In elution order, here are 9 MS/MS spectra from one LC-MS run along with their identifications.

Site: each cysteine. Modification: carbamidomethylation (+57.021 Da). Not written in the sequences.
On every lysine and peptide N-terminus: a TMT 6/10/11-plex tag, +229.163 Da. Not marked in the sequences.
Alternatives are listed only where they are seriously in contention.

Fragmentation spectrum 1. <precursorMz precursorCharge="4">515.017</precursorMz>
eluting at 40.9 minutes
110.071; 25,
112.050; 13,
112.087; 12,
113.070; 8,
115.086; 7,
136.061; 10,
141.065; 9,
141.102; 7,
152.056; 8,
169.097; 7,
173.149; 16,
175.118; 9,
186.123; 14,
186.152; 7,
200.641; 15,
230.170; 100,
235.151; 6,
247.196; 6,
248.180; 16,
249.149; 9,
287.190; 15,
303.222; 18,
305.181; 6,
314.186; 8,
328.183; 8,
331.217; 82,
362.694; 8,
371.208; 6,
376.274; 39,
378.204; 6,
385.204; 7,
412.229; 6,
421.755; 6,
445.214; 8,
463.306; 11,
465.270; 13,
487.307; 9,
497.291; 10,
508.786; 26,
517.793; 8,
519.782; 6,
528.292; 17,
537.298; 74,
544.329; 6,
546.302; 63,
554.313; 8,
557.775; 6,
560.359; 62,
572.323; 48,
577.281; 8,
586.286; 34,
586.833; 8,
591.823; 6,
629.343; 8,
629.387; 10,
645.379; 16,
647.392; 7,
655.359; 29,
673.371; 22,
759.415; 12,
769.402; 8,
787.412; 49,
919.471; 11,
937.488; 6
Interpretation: TPSGTNVGSSGRS[+79.9663]PSK (0.85); alternatively TPSGTNVGSS[+79.9663]GRSPSK (0.15)
Calculated monoisotopic mass: 2056.0356 Da
Taxon: Homo sapiens
Peak assignments, assuming the first:
Imm-R-NH3 112.087
intact tag 230.170
a1 303.222
b1 331.217
y1 376.274
y6-H3PO4²⁺ 421.755
y2 463.306
y7-H3PO4²⁺ 465.270
a3 487.307
b3-H2O 497.291
y8-H3PO4²⁺ 508.786
y9-H3PO4²⁺ 537.298
a4 544.329
b4-H2O 554.313
y8²⁺ 557.775
y3 560.359
b4 572.323
y9-H2O²⁺ 577.281
y9²⁺ 586.286
y10-H3PO4²⁺ 586.833
a5 645.379
b5-H2O 655.359
b5 673.371
a6 759.415
b6-H2O 769.402
b6 787.412

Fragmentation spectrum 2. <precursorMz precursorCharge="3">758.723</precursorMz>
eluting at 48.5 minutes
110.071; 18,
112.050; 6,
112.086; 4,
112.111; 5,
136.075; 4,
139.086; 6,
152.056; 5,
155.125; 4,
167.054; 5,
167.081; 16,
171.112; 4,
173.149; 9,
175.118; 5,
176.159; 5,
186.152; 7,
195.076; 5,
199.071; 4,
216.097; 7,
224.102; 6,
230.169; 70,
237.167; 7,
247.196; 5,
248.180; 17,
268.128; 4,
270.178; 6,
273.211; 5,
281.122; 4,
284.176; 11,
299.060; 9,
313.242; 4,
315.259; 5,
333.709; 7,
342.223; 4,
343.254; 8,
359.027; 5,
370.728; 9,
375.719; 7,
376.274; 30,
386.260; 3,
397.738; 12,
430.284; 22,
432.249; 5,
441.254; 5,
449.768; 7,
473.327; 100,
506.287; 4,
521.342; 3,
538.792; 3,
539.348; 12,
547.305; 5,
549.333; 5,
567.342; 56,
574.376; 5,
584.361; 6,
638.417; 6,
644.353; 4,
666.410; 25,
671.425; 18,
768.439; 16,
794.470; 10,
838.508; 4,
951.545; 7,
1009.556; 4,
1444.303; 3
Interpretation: LSHVQSQTNGGPS[+79.9663]PTPK at M+1 (0.95)
Calculated monoisotopic mass: 2272.1619 Da
Taxon: Homo sapiens
Peak assignments:
Imm-H 110.071
int QS 216.097
intact tag 230.169
y2²⁺ 237.167
b3²⁺ 284.176
a1 315.259
b4²⁺ 333.709
b1 343.254
y5-H3PO4²⁺ 370.728
y1 376.274
b5²⁺ 397.738
b2 430.284
b6-H2O²⁺ 432.249
b6²⁺ 441.254
y2 473.327
a3 539.348
b3-H2O 549.333
b3 567.342
y3 574.376
a4 638.417
b4 666.410
y4 671.425
b5 794.470
y8-H3PO4 951.545
b7 1009.556

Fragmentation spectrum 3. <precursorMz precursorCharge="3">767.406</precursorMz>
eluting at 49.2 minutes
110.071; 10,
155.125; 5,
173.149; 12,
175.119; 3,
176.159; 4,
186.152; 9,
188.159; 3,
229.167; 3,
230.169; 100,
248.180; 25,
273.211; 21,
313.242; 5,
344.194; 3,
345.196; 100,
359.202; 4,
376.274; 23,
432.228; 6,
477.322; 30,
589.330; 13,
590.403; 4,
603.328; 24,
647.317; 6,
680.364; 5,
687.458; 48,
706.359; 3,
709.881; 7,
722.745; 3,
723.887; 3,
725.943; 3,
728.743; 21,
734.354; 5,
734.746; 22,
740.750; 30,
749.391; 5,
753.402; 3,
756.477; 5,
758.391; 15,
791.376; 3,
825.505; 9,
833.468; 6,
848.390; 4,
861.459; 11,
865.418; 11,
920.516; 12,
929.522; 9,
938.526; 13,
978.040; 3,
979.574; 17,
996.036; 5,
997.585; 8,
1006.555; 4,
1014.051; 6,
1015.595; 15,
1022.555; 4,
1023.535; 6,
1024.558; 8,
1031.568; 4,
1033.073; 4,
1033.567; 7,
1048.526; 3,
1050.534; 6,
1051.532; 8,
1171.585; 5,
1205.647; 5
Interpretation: N[+0.9840]S[+79.9663]SQSGGKPGSSPITK (0.85)
Calculated monoisotopic mass: 2299.2029 Da
Taxon: Homo sapiens
Peak assignments:
intact tag 230.169
b1 345.196
y1 376.274
y2 477.322
y3 590.403
y4 687.458
prec-H3PO4³⁺ 734.746
y5-H2O 756.477
b12-H3PO4²⁺ 758.391
y15-H3PO4²⁺ 929.522
y8-H2O 997.585
y8 1015.595

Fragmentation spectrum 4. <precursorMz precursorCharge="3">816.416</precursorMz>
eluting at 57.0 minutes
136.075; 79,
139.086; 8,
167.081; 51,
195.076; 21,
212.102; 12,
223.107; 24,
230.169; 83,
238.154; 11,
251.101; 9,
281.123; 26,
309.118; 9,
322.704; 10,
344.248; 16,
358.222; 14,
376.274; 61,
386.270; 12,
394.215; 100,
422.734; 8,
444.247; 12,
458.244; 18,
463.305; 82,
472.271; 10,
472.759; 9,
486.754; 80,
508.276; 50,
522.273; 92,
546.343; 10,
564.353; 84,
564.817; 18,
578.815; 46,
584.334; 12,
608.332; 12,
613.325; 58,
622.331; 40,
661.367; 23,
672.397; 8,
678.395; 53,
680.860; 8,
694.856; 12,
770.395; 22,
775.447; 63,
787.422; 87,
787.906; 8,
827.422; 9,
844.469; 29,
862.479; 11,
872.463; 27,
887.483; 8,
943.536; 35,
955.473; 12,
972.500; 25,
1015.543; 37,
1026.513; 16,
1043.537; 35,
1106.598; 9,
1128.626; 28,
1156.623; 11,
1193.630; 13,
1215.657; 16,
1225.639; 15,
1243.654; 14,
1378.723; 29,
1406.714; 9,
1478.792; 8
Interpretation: RSQAN[+0.9840]GAGALS[+79.9663]YVSPNTSK (0.90)
Calculated monoisotopic mass: 2446.2259 Da
Taxon: Homo sapiens
Peak assignments:
Imm-Y 136.075
int PN 212.102
intact tag 230.169
y1 376.274
b1 386.270
b5²⁺ 394.215
b7²⁺ 458.244
y2 463.305
y7-H2O²⁺ 472.271
y7-NH3²⁺ 472.759
b8²⁺ 486.754
b9²⁺ 522.273
y3-H2O 546.343
y3 564.353
b10²⁺ 578.815
b3-NH3 584.334
b11-H3PO4²⁺ 613.325
y4-NH3 661.367
b4 672.397
y4 678.395
b12-H3PO4²⁺ 694.856
b5-NH3 770.395
y5 775.447
b5 787.422
b14-H3PO4²⁺ 787.906
b6-NH3 827.422
y6-H2O 844.469
y6 862.479
y7-H2O 943.536
b8-NH3 955.473
b8 972.500
a9 1015.543
b9-NH3 1026.513
b9 1043.537
y8-H2O 1106.598
a10 1128.626
b10 1156.623
y9-H3PO4 1193.630
b11-H3PO4 1225.639

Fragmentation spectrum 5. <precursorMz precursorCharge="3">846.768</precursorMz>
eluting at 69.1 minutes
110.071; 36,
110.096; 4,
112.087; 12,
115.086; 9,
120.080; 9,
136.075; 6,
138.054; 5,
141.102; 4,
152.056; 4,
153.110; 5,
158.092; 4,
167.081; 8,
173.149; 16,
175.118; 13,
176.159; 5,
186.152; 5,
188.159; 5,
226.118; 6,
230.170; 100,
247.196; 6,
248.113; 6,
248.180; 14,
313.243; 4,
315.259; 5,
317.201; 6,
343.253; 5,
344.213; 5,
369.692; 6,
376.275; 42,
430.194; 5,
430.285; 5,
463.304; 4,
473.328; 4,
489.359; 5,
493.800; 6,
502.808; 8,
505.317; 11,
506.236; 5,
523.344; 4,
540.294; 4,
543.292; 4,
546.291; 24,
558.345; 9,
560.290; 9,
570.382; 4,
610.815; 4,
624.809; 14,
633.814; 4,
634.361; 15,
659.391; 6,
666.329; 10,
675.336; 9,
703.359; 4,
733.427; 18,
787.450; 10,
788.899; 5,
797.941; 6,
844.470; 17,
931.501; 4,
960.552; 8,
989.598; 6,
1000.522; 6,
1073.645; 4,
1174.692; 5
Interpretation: SLQTQGSS[+79.9663]HETLNIVEEK (0.90); alternatively SLQTQGS[+79.9663]SHETLNIVEEK (0.05)
Calculated monoisotopic mass: 2537.2780 Da
Taxon: Homo sapiens
Peak assignments, assuming the first:
Imm-H 110.071
intact tag 230.170
b1 317.201
y1 376.275
b2 430.285
y2 505.317
b3 558.345
b10-H3PO4²⁺ 633.814
y3 634.361
b4 659.391
y4 733.427
b5 787.450
b6 844.470
b7 931.501
y6 960.552
b8-H3PO4 1000.522
y7 1073.645
y8 1174.692

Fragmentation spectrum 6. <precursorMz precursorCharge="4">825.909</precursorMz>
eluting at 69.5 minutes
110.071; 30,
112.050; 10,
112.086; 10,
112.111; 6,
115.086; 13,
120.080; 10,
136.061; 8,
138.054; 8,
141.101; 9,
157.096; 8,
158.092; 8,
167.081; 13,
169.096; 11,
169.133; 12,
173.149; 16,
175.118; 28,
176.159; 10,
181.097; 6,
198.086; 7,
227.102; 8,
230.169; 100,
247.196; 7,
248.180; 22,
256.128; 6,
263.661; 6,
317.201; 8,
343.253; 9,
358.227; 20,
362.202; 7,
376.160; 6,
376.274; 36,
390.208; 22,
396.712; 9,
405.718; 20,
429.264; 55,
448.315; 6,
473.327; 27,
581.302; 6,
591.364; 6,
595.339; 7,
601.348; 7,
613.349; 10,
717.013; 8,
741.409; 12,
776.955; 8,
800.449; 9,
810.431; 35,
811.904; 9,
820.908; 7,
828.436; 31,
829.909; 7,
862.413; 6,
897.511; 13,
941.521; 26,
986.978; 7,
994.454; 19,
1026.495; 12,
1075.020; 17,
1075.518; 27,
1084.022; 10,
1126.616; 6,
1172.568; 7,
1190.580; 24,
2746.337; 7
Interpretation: QAPSQSLLPPAQDQPRS[+79.9663]PVPSAFSDQSR (0.90)
Calculated monoisotopic mass: 3299.6139 Da
Taxon: Homo sapiens
Peak assignments:
Imm-R-NH3 112.086
Imm-F 120.080
y1-NH3 158.092
y1 175.118
intact tag 230.169
int APS 256.128
b1 358.227
y3 390.208
b2 429.264
b4-H2O 595.339
b4 613.349
b5 741.409
a6 800.449
b6-H2O 810.431
y15-H3PO4²⁺ 820.908
b6 828.436
b7 941.521
y9 994.454
y19-H3PO4²⁺ 1026.495
y20-H3PO4²⁺ 1075.020
y10-H2O 1075.518
y11-H2O 1172.568
y11 1190.580

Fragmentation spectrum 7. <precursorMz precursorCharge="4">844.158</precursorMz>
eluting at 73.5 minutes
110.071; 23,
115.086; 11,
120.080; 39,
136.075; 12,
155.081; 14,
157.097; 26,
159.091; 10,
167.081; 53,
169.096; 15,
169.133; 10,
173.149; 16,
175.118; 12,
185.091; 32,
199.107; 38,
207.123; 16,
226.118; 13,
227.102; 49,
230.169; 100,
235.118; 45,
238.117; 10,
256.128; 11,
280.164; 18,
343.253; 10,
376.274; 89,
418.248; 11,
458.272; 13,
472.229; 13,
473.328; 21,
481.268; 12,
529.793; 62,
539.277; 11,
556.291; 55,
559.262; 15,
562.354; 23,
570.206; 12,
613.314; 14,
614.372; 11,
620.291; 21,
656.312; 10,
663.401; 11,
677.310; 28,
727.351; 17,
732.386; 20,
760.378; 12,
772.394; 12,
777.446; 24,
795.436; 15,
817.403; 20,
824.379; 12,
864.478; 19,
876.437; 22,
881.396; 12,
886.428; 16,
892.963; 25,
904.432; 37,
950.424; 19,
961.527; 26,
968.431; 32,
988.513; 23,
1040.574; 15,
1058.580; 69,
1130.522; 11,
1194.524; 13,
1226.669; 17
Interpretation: M[+15.9949]QN[+0.9840]GFGS[+79.9663]PEPSLPGTPHSPAPPSGGTWK (0.85)
Calculated monoisotopic mass: 3372.5892 Da
Taxon: Homo sapiens
Peak assignments:
Imm-H 110.071
Imm-F 120.080
Imm-W 159.091
intact tag 230.169
int PGT-H2O 238.117
int PGT 256.128
y1 376.274
y7²⁺ 481.268
y8²⁺ 529.793
b3-CH4SO 556.291
y2 562.354
b4-CH4SO 613.314
b3 620.291
y3 663.401
b4 677.310
b5-CH4SO 760.378
y5 777.446
b6-CH4SO 817.403
b5 824.379
y6 864.478
b6 881.396
y16-H2O²⁺ 892.963
b7-H3PO4 950.424
y7 961.527
y8-H2O 1040.574
y8 1058.580
y10 1226.669

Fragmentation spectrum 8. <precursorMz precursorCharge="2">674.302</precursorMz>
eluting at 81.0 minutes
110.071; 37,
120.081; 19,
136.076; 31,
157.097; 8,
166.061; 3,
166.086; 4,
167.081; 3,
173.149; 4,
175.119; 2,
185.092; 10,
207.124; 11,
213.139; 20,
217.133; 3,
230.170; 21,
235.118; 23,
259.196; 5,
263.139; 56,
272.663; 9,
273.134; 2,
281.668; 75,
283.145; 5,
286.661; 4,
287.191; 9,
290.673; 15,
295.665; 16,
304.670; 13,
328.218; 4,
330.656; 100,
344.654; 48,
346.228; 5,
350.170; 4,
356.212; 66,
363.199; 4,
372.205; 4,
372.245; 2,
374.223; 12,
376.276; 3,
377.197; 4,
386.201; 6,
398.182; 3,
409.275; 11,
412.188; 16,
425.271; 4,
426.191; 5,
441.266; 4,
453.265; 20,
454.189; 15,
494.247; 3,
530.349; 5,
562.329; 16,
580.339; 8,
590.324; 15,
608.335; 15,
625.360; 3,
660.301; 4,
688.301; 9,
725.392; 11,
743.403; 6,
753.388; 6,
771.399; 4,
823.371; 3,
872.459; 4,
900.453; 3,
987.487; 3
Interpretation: GS[+79.9663]PHYFSPF (0.99)
Calculated monoisotopic mass: 1346.5899 Da
Taxon: Homo sapiens
Peak assignments:
Imm-H 110.071
Imm-F 120.081
Imm-Y 136.076
int SP-CO 157.097
y1 166.086
int SP-H2O 167.081
int SP 185.092
int PH-CO 207.124
intact tag 230.170
int PH 235.118
a1 259.196
y2 263.139
b1 287.191
b4-H3PO4²⁺ 295.665
b4²⁺ 344.654
y3 350.170
b2-H3PO4 356.212
b5-H3PO4²⁺ 377.197
int PHY 398.182
b3-H3PO4 453.265
b2 454.189
b7-H3PO4²⁺ 494.247
b4-H3PO4 590.324
y5 660.301
b4 688.301
b5-H3PO4 753.388
b6-H3PO4 900.453
b7-H3PO4 987.487

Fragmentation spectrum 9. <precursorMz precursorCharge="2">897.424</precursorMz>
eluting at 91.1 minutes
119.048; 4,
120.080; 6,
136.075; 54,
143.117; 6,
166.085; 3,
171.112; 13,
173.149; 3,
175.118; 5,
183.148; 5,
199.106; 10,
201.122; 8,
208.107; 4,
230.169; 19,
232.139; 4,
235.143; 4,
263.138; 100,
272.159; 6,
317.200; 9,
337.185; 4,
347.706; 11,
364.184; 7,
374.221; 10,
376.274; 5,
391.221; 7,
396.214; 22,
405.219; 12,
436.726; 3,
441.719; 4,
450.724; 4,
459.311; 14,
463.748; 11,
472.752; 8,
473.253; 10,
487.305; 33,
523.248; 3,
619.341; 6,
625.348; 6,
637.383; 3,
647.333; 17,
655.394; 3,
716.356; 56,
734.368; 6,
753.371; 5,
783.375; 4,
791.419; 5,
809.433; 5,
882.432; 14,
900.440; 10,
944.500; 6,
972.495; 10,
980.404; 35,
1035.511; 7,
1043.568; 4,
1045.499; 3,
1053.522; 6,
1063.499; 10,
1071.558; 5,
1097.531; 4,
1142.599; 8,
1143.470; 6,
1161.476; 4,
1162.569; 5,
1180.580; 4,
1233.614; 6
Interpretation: SGLCS[+79.9663]PSYVAVTPF (0.95); alternatively SGLCSPS[+79.9663]YVAVTPF (0.05)
Calculated monoisotopic mass: 1792.8310 Da
Taxon: Homo sapiens
Peak assignments, assuming the first:
Imm-F 120.080
Imm-Y 136.075
int GL-CO 143.117
y1 166.085
int GL 171.112
int TP 199.106
int VT 201.122
intact tag 230.169
y2 263.138
int AVT 272.159
b1 317.200
y3 364.184
b2 374.221
a3 459.311
b3 487.305
a4 619.341
b4 647.333
b5-H3PO4 716.356
b7-H3PO4 900.440
b7-H2O 980.404
b8-H3PO4 1063.499
b8-H2O 1143.470
b8 1161.476
b9-H3PO4 1162.569
b10-H3PO4 1233.614

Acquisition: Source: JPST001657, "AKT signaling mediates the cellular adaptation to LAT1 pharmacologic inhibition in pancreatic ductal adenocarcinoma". The sample was obtained from Homo sapiens. The study asks how pancreatic cancer cells adapt to pharmacologic inhibition of the amino acid transporter LAT1. MIA PaCa-2 cells were treated with the LAT1 inhibitor JPH203, and a second experiment combined it with the AKT inhibitor MK-2206. Each experiment is one TMT-multiplexed set: the phosphoproteomics set was enriched by IMAC and run as several fractions, and the combination set was run as two runs. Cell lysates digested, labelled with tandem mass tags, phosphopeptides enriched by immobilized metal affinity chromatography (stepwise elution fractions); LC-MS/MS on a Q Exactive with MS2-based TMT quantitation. Proteins were cut into peptides with trypsin. Instrument used: Q Exactive.